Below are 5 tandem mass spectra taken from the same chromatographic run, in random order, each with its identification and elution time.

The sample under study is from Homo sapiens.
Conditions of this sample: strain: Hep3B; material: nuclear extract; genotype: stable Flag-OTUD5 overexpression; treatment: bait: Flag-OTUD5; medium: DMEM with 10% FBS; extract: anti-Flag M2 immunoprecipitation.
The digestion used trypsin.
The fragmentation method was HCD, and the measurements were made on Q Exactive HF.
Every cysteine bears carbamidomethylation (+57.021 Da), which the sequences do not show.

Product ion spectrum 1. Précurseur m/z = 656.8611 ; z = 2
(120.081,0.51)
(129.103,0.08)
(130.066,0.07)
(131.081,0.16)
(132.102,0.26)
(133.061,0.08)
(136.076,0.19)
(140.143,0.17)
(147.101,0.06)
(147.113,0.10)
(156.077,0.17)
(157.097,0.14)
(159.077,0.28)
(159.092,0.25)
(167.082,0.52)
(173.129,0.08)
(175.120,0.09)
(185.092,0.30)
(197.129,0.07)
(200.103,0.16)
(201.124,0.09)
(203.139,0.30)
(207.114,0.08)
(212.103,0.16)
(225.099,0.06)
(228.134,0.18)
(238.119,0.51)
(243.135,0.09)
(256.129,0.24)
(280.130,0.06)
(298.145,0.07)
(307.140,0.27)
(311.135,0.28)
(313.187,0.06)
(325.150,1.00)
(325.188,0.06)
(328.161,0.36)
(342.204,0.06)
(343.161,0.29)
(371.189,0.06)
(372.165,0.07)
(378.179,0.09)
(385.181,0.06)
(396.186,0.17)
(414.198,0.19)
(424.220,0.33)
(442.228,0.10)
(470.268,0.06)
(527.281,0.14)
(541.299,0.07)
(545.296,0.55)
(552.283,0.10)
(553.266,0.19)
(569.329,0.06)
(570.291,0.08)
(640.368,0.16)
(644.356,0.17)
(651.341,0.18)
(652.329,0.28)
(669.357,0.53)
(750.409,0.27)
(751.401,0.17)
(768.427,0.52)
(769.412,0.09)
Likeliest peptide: QAQIEVVPSASAL (99%)
Marked peaks: 132.102 = y1, 200.103 = b2, 203.139 = y2, 238.119 = int. PSA-H2O, 256.129 = int. PSA, 311.135 = b3-NH3, 313.187 = int. AQI, 328.161 = b3, 342.204 = int. IEV, 343.161 = int. PSAS, 414.198 = int. PSASA, 424.220 = b4-NH3, 442.228 = int. AQIE, 527.281 = y6-H2O, 545.296 = y6, 552.283 = b5-H2O, 553.266 = b5-NH3, 570.291 = b5, 644.356 = y7, 651.341 = b6-H2O, 652.329 = b6-NH3, 669.357 = b6, 750.409 = b7-H2O, 751.401 = b7-NH3, 768.427 = b7
Recorded at 50.2 min

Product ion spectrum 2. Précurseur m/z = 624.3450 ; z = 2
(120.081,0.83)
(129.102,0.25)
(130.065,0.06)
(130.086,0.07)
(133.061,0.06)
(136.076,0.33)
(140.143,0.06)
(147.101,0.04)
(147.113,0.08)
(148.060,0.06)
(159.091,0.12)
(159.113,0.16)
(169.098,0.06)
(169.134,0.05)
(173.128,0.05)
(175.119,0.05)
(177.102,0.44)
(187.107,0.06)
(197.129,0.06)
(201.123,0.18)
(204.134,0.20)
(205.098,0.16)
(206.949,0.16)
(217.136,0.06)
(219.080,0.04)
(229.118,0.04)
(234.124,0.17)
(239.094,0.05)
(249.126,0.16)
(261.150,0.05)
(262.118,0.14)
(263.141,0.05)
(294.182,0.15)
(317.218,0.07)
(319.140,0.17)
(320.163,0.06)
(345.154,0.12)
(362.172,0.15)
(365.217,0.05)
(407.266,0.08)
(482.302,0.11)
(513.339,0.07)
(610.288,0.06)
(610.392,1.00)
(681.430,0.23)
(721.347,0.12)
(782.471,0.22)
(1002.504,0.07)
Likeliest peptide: GFNFTAPPVLGK (99%)
Marked peaks: 120.081 = F immonium, 129.102 = y1-H2O, 130.086 = y1-NH3, 147.113 = y1, 169.098 = int. AP, 169.134 = int. PV-CO, 177.102 = a2, 187.107 = y2-NH3, 197.129 = int. PV, 204.134 = y2, 205.098 = b2, 234.124 = int. FN-CO, 262.118 = int. FN, 294.182 = int. PPV, 317.218 = y3, 319.140 = b3, 365.217 = int. APPV, 407.266 = int. PPVL, 513.339 = y5, 610.392 = y6, 681.430 = y7, 782.471 = y8
Recorded at 51.2 min

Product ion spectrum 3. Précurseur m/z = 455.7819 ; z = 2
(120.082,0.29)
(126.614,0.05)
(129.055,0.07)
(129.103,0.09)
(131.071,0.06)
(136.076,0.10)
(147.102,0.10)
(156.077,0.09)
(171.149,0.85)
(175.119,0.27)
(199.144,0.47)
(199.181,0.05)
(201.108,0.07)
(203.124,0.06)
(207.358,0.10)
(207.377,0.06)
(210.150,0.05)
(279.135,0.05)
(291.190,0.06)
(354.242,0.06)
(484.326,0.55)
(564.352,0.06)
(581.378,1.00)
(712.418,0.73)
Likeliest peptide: VVMPPLVR (98%)
Marked peaks: 171.149 = a2, 175.119 = y1, 199.144 = b2, 291.190 = y5++, 484.326 = y4, 564.352 = y5-NH3, 581.378 = y5, 712.418 = y6
Recorded at 41.9 min

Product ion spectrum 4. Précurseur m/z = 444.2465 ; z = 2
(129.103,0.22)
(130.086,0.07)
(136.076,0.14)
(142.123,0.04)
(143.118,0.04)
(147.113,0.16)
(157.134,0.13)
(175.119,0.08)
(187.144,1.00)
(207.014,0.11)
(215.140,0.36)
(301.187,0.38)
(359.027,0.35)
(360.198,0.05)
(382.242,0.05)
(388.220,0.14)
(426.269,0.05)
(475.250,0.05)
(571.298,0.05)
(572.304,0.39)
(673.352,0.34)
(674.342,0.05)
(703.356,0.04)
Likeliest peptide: TLTPSSPGK (99%)
Marked peaks: 129.103 = y1-H2O, 130.086 = y1-NH3, 147.113 = y1, 187.144 = a2, 215.140 = b2, 301.187 = y3, 388.220 = y4, 475.250 = y5, 572.304 = y6, 673.352 = y7
Recorded at 14.6 min

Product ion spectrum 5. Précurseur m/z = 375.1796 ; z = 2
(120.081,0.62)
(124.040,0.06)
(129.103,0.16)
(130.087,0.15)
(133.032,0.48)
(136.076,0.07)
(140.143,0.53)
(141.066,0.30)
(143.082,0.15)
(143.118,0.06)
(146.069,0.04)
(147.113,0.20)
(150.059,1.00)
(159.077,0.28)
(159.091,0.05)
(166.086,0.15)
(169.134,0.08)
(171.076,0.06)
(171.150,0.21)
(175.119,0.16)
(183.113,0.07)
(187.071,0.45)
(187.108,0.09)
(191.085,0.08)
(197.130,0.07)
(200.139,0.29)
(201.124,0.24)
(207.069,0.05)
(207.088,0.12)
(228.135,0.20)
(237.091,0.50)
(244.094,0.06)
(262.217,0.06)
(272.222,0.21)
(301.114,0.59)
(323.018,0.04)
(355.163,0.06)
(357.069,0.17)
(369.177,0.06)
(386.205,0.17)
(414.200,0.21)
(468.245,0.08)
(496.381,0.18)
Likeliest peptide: GENLVSM (95%)
Marked peaks: 150.059 = y1, 159.077 = a2, 187.071 = b2, 237.091 = y2, 301.114 = b3, 386.205 = a4, 414.200 = b4
Recorded at 34.4 min